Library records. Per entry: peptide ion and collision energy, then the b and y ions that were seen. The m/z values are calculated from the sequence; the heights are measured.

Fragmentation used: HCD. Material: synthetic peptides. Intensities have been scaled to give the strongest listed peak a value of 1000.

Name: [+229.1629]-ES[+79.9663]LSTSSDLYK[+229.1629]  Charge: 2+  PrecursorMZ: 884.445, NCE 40
359.213=750 b1
376.276=1000 y1
526.211=60 b2
539.339=560 y2
652.423=730 y3
767.450=140 y4
854.482=120 y5
941.514=150 y6
1042.562=110 y7
1129.594=130 y8
1242.678=40 y9

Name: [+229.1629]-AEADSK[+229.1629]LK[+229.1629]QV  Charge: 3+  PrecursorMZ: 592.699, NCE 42
301.207=390 b1
302.205=40 y3^2
430.250=430 b2
501.287=190 b3
530.806=200 b6^2
537.376=70 y5^2
580.892=920 y6^2
587.348=200 b7^2
603.403=340 y3
616.314=1000 b4
638.405=70 y7^2
673.924=210 y8^2
703.346=90 b5
716.487=200 y4
738.445=160 y9^2
765.977=40 b8^2
1173.688=40 b7

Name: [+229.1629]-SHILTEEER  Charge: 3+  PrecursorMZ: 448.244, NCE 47
175.119=390 y1
227.634=90 b2^2
284.176=10 b3^2
304.162=280 y2
317.202=790 b1
433.204=100 y3
454.261=1000 b2
562.247=50 y4
567.345=50 b3
663.294=130 y5
776.378=60 y6

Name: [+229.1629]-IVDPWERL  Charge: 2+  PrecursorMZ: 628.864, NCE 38
132.102=10 y1
288.203=90 y2
343.254=160 b1
417.246=20 y3
442.323=80 b2
557.350=1000 b3
563.316=20 b7^2
654.402=60 b4
700.378=850 y5
815.405=10 y6
840.482=40 b5
914.473=20 y7
969.524=30 b6

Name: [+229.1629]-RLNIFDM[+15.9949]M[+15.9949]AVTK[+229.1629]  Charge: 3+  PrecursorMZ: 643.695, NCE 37
193.639=20 b1^2
307.203=50 b3^2
363.745=30 b4^2
376.276=260 y1
386.271=20 b1
437.279=60 b5^2
477.323=640 y2
494.793=1000 b6^2
568.310=180 b7^2
576.392=340 y3
641.828=50 b8^2
647.429=260 y4
677.346=30 b9^2
726.482=40 b4
794.464=30 y5
873.551=30 b5
941.500=10 y6
988.578=130 b6
1135.613=10 b7